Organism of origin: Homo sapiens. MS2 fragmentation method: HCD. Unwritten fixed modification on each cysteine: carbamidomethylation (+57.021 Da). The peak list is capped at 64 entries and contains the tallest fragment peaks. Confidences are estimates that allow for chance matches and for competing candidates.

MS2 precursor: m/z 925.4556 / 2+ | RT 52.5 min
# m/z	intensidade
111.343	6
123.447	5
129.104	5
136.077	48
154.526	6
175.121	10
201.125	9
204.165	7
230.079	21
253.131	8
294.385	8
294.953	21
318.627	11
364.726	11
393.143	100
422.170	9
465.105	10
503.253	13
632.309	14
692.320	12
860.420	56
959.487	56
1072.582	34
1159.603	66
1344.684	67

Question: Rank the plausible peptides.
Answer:
- NDYINASLVDIEEAQR, 99%

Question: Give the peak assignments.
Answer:
136.077 → imm. Y
175.121 → y(1)
201.125 → SL internal
230.079 → b(2)
393.143 → b(3)
632.309 → y(5)
860.420 → y(7)
959.487 → y(8)
1072.582 → y(9)
1159.603 → y(10)
1344.684 → y(12)